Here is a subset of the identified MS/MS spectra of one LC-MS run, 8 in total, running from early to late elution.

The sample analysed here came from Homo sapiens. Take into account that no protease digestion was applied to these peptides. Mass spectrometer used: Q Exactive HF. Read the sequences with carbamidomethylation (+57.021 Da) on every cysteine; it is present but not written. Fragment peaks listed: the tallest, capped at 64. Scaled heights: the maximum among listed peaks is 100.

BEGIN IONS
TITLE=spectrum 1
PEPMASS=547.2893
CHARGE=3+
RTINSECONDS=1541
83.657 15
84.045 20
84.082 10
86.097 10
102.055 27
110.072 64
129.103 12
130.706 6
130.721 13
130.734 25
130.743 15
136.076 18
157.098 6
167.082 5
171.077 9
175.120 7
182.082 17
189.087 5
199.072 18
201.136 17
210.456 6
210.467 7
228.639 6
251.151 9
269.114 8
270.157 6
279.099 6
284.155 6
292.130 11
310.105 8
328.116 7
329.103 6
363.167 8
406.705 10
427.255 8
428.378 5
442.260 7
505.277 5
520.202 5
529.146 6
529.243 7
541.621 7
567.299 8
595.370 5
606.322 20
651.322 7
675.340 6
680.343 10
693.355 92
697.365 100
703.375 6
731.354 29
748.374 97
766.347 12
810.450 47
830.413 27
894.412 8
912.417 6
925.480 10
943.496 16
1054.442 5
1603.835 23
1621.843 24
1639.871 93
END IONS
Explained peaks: 175.120 (y1) | 505.277 (y4) | 606.322 (y5) | 693.355 (y6) | 830.413 (y7) | 943.496 (y8) | 697.365 (b6) | 810.450 (b7) | 675.340 (y6-18) | 406.705 (y7-18^2+) | 925.480 (y8-18) | 680.343 (b6-17) | 541.621 (prec-17^3+) | 84.045 (Q-17 immonium) | 86.097 (L/I immonium) | 110.072 (H immonium)
Best hit: QVRPTDLHSTTQTR
Match confidence: very likely, 90%
Modifications: none; Chemical formula: C67H114N24O24; Error: +1.4 ppm; Intensity explained: 40%; Backbone bonds with an ion: 6 of 13; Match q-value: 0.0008; Observed mass: 1638.846 Da

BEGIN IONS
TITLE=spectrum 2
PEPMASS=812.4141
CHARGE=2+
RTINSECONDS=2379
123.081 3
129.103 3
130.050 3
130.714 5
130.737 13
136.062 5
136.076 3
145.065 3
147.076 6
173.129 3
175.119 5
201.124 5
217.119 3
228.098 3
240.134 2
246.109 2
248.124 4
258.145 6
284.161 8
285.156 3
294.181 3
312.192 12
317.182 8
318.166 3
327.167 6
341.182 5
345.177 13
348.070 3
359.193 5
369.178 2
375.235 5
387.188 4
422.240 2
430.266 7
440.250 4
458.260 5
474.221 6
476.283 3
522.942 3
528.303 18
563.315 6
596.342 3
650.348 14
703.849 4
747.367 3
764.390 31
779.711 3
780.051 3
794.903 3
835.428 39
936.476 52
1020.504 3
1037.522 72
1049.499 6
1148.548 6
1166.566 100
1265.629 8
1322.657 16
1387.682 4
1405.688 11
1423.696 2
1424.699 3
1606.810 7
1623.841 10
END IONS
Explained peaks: 175.119 (y1) | 375.235 (y3) | 476.283 (y4) | 563.315 (y5) | 650.348 (y6) | 764.390 (y7) | 835.428 (y8) | 936.476 (y9) | 1037.522 (y10) | 1166.566 (y11) | 1265.629 (y12) | 1322.657 (y13) | 1423.696 (y14) | 201.124 (b2) | 359.193 (b4) | 458.260 (b5) | 1148.548 (b12) | 747.367 (y7-17) | 1020.504 (y10-17) | 1405.688 (y14-18) | 284.161 (b3-18) | 341.182 (b4-18) | 440.250 (b5-18) | 173.129 (a2) | 430.266 (a5) | 228.098 (int. STG-18) | 240.134 (int. TGV-18) | 246.109 (int. STG) | 258.145 (int. TGV) | 345.177 (int. STGV) | 387.188 (int. TGVE) | 1424.699 (y14 iso1)
Best hit: ISTGVETTANSSTSLR
Match confidence: near certain, 99%
Modifications: none; Chemical formula: C65H114N20O28; Error: +1.5 ppm; Intensity explained: 74%; Backbone bonds with an ion: 13 of 15; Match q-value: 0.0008; Observed mass: 1622.814 Da

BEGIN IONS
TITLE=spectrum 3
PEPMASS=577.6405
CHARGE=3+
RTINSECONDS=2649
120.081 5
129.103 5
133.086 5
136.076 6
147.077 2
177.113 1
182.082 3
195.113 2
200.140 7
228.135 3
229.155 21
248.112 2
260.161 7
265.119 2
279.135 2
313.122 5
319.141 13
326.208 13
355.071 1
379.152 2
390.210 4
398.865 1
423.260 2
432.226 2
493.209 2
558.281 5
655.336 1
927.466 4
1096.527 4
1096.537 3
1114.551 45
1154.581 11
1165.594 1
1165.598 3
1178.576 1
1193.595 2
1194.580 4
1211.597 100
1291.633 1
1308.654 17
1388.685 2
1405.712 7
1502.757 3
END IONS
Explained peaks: 229.155 (y2) | 326.208 (y3) | 423.260 (y4) | 228.135 (b2) | 1114.551 (b10) | 1211.597 (b11) | 1308.654 (b12) | 1405.712 (b13) | 1502.757 (b14) | 1096.537 (b10-18) | 1193.595 (b11-18) | 1194.580 (b11-17) | 1291.633 (b12-17) | 1388.685 (b13-17) | 200.140 (a2) | 195.113 (int. PP)
Best hit: NLKESNKGNEPPPPPL
Match confidence: very likely, 90%
Modifications: none; Chemical formula: C76H123N21O25; Error: -0.1 ppm; Intensity explained: 70%; Backbone bonds with an ion: 6 of 15; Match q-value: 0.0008; Observed mass: 1729.900 Da

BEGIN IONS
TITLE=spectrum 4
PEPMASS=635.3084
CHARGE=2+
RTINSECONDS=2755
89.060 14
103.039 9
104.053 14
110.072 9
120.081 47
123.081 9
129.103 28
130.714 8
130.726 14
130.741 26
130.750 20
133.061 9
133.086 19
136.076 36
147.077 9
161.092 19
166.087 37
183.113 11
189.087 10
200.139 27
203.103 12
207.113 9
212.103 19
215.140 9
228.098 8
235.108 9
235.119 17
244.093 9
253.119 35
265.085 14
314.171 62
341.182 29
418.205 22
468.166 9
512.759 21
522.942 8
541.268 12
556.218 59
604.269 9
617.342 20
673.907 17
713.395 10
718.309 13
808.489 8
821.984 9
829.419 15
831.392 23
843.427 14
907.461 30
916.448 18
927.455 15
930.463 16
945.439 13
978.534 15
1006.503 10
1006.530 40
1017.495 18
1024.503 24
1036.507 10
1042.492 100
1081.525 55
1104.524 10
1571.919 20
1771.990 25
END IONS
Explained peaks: 166.087 (y1) | 253.119 (y2) | 927.455 (y9) | 1024.503 (y10) | 512.759 (y10^2+) | 1081.525 (y11) | 541.268 (y11^2+) | 189.087 (b2) | 843.427 (b9) | 930.463 (b10) | 1017.495 (b11) | 1104.524 (b12) | 235.108 (y2-18) | 1006.503 (y10-18) | 228.098 (b3-18) | 161.092 (a2) | 212.103 (int. GPG) | 120.081 (F immonium)
Best hit: TSGPGSRISSSSF
Match confidence: near certain, 99%
Modifications: none; Chemical formula: C52H84N16O21; Error: +2.0 ppm; Intensity explained: 29%; Backbone bonds with an ion: 7 of 12; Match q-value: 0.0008; Observed mass: 1268.602 Da

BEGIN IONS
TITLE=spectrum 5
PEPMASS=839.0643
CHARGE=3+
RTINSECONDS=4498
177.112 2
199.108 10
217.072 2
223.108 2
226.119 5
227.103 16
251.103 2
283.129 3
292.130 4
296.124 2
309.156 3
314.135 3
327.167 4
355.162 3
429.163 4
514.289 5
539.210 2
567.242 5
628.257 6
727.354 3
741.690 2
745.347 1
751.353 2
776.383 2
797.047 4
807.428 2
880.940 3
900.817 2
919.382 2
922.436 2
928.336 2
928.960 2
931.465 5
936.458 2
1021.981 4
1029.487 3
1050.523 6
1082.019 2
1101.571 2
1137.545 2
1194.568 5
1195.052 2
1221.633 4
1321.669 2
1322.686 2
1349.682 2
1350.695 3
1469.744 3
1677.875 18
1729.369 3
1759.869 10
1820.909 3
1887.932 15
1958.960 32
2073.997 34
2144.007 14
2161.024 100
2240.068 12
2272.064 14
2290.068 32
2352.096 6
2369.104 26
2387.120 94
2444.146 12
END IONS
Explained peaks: 283.129 (y2) | 922.436 (y7) | 1050.523 (y8) | 1321.669 (y11) | 1759.869 (y14) | 1887.932 (y15) | 1958.960 (y16) | 2073.997 (y17) | 2161.024 (y18) | 2290.068 (y19) | 2387.120 (y20) | 2444.146 (y21) | 226.119 (b3) | 355.162 (b4) | 628.257 (b7) | 919.382 (b9) | 2144.007 (y18-17) | 2272.064 (y19-18) | 2369.104 (y20-18) | 539.210 (b6-18) | 327.167 (a4) | 199.108 (int. PE-28) | 223.108 (int. SY-28) | 227.103 (int. PE) | 251.103 (int. SY) | 292.130 (int. QY) | 296.124 (int. PES-18) | 314.135 (int. PES) | 429.163 (int. PESD)
Best hit: AGPESDAQYQFTGIKKYFNSYT
Match confidence: near certain, 99%
Modifications: none; Chemical formula: C115H163N27O37; Error: +0.3 ppm; Intensity explained: 79%; Backbone bonds with an ion: 13 of 21; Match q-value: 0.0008; Observed mass: 2514.171 Da

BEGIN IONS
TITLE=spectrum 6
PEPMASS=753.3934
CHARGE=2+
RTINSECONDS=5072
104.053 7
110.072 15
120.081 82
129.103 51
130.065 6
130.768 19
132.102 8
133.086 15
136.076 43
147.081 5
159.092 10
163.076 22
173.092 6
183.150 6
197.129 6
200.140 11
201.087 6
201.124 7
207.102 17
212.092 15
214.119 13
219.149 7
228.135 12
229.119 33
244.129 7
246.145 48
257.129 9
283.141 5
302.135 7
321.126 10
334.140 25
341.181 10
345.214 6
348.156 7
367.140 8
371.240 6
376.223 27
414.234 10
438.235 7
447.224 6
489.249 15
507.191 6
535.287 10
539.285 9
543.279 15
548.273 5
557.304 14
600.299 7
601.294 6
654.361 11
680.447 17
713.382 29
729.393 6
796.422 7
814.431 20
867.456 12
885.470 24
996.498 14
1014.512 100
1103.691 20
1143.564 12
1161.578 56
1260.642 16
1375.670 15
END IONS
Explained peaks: 132.102 (y1) | 246.145 (y2) | 345.214 (y3) | 414.234 (b4) | 543.279 (b5) | 600.299 (b6) | 713.382 (b7) | 814.431 (b8) | 885.470 (b9) | 1014.512 (b10) | 1161.578 (b11) | 1260.642 (b12) | 228.135 (y2-18) | 229.119 (y2-17) | 283.141 (b3-18) | 796.422 (b8-18) | 867.456 (b9-18) | 996.498 (b10-18) | 1143.564 (b11-18) | 173.092 (int. TA) | 201.087 (int. AE) | 214.119 (int. VN) | 302.135 (int. TAE) | 348.156 (int. AEF) | 447.224 (int. AEFV) | 120.081 (F immonium)
Best hit: DGKIEGLTAEFVNL
Match confidence: near certain, 99%
Modifications: none; Chemical formula: C67H108N16O23; Error: -3.4 ppm; Intensity explained: 52%; Backbone bonds with an ion: 10 of 13; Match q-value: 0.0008; Observed mass: 1504.772 Da

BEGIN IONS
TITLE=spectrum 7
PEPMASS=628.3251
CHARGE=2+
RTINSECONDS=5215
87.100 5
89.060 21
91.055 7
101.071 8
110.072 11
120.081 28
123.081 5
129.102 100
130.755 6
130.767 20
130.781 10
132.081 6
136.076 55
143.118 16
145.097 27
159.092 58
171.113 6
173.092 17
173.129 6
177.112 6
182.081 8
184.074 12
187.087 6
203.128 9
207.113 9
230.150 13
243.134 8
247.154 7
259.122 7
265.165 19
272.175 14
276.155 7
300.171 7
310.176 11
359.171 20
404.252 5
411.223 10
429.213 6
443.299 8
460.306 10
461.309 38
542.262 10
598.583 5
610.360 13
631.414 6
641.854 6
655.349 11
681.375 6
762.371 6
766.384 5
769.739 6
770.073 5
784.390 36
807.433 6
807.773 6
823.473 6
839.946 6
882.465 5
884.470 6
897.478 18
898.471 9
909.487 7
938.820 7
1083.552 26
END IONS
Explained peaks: 182.081 (y1) | 310.176 (y2) | 411.223 (y3) | 542.262 (y4) | 655.349 (y5) | 784.390 (y6) | 897.478 (y7) | 1083.552 (y8) | 173.092 (b2) | 359.171 (b3) | 766.384 (y6-18) | 145.097 (a2) | 429.213 (int. WLE) | 136.076 (Y immonium) | 159.092 (W immonium)
Best hit: TAWLEIMTKY
Match confidence: near certain, 99%
Modifications: none; Chemical formula: C59H90N12O16S; Error: +3.0 ppm; Intensity explained: 37%; Backbone bonds with an ion: 8 of 9; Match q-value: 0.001; Observed mass: 1254.636 Da

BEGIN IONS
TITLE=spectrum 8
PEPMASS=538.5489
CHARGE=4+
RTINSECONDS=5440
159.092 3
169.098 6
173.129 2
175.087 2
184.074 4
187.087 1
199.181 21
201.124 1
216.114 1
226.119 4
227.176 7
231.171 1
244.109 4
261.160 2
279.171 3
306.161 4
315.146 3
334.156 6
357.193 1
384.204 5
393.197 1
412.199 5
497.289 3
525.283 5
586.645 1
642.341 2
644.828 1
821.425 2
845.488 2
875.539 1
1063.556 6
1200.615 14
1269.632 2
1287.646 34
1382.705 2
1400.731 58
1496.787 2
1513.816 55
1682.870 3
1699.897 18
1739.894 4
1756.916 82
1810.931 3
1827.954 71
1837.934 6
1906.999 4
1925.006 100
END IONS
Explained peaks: 821.425 (y6) | 1063.556 (y8) | 1200.615 (y9) | 1287.646 (y10) | 1400.731 (y11) | 1513.816 (y12) | 1699.897 (y13) | 1756.916 (y14) | 1827.954 (y15) | 1925.006 (y16) | 642.341 (y16^3+) | 227.176 (b2) | 1269.632 (y10-18) | 1496.787 (y12-17) | 1682.870 (y13-17) | 1739.894 (y14-17) | 1810.931 (y15-17) | 1906.999 (y16-18) | 199.181 (a2) | 169.098 (int. PA) | 173.129 (int. LS-28) | 201.124 (int. LS) | 216.114 (int. GW-28) | 226.119 (int. PAG) | 244.109 (int. GW) | 315.146 (int. AGW) | 357.193 (int. GWI) | 412.199 (int. PAGW) | 525.283 (int. PAGWI) | 159.092 (W immonium)
Best hit: LLPAGWILSHLETYRRPE
Match confidence: near certain, 99%
Modifications: none; Chemical formula: C100H155N27O26; Error: +1.3 ppm; Intensity explained: 92%; Backbone bonds with an ion: 10 of 17; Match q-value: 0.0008; Observed mass: 2150.166 Da